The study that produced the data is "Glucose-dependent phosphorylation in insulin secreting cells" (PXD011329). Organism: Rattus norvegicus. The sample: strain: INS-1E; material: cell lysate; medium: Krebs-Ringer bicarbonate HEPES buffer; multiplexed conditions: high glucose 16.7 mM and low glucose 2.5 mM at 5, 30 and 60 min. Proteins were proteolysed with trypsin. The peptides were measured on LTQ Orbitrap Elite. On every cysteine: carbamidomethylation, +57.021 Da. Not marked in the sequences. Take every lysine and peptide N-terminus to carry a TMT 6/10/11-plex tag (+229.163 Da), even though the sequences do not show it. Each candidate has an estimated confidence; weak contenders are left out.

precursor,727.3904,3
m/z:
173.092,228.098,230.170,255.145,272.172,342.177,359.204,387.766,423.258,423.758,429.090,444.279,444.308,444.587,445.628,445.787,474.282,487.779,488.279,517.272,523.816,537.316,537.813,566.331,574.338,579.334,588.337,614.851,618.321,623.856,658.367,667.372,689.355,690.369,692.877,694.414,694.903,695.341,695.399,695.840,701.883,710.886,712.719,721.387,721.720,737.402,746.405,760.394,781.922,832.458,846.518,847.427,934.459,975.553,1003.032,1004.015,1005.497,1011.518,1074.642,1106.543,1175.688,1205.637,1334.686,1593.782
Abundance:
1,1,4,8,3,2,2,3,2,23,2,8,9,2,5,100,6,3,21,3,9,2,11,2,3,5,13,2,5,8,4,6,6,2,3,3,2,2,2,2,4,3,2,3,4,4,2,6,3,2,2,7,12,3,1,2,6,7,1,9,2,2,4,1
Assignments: y2+ (272.172); y3+ (359.204); y5+ (517.272); y6+ (618.321); y7+ (689.355); y8+ (760.394); y9+ (847.427); y10+ (934.459); y11+ (1005.497); y12+ (1106.543); b4++ (423.758); b5+ (975.553); b5++ (488.279); b6++ (537.813); b7++ (588.337); b8++ (623.856); b9++ (667.372); b10++ (710.886); b11++ (746.405); b12++ (781.922); y2-NH3+ (255.145); y3-NH3+ (342.177); b7-H2O++ (579.334); b8-H2O++ (614.851); b9-H2O++ (658.367); b10-H2O++ (701.883); b11-H2O++ (737.402); parent-H2O+++ (721.387); parent-NH3+++ (721.720); int TA (173.092); intact tag (230.170)
Top candidate: KGSDEVTASSAATGTSPR
Posterior probability: 99%
Formula: C84[13C]8H156N24[15N]2O34 | Calculated monoisotopic mass: 2179.1486 Da | Error: +0.3 ppm | Intensity explained: 49% | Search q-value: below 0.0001 | From protein: Calpastatin (Cast, P27321)